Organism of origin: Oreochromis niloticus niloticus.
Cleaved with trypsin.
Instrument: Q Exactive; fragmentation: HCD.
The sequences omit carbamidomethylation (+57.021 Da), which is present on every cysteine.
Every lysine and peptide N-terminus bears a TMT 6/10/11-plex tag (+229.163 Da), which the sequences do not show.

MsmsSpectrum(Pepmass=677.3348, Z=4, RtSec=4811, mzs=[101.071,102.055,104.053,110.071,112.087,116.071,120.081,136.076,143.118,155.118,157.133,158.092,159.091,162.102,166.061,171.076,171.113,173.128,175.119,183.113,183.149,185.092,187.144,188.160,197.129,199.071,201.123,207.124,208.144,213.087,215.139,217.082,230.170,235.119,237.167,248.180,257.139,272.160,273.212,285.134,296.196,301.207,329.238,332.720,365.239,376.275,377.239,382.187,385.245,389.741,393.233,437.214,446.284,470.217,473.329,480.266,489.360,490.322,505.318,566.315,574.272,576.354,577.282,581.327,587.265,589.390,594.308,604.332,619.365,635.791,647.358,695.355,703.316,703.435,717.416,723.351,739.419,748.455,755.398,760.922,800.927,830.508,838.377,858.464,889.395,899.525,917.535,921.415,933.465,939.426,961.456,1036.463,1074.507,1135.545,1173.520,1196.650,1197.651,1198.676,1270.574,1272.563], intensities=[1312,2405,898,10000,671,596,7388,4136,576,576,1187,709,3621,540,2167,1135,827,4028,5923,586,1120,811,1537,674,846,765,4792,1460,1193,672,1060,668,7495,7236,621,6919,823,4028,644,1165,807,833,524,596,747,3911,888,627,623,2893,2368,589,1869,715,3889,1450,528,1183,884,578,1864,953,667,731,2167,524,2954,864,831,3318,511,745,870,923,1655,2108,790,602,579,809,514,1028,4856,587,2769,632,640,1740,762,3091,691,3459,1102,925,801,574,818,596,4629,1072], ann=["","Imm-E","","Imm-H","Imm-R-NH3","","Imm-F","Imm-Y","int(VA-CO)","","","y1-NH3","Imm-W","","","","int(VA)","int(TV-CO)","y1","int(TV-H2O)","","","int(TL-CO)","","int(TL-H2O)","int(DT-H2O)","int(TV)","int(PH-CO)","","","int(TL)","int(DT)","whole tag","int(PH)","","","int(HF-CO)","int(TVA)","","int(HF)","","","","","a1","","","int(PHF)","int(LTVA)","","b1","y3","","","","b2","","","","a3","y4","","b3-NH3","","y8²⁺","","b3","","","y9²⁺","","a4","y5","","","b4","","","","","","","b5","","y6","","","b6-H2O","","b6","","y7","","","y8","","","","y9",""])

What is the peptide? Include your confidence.
1. YSNEDTLTVAIPHFWEHFDR - 99%